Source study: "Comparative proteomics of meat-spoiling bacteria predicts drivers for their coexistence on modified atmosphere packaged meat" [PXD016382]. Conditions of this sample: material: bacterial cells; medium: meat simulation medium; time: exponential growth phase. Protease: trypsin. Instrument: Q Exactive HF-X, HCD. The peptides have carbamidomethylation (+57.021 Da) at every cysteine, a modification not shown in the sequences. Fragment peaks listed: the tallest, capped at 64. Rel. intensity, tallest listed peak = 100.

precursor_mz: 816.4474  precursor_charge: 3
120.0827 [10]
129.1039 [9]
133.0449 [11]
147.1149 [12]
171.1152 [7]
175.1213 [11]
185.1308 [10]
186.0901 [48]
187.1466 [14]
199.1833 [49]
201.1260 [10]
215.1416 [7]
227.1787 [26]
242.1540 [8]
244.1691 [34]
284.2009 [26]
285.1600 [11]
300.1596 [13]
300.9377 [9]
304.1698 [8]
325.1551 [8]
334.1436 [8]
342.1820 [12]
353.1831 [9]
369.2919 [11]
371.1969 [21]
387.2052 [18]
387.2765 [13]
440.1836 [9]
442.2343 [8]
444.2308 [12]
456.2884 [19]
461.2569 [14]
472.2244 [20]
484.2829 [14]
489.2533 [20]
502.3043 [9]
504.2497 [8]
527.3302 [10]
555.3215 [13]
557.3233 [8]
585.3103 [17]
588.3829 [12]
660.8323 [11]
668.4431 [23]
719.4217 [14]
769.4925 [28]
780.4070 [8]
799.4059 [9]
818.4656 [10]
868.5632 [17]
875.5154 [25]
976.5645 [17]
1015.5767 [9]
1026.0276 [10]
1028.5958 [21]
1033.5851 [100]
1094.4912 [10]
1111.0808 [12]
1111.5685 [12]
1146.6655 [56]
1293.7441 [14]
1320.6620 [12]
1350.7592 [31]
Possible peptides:
1) LLGIAEEHN[+0.9840]GAVDVCVTPTLLPK, leaning, 80%
2) anything else, doubtful, 20%
Annotation: 129.10 (y1-H2O), 133.04 (imm(C(cam))), 147.11 (y1), 199.18 (a2), 227.18 (b2), 242.15 (GIA internal), 244.17 (y2), 284.20 (b3), 300.16 (TPT internal), 371.20 (GIAE internal), 660.83 (b13^2), 668.44 (y6), 769.49 (y7), 868.56 (y8), 1026.03 (y19^2), 1028.60 (y9), 1111.08 (y21^2), 1320.66 (b13)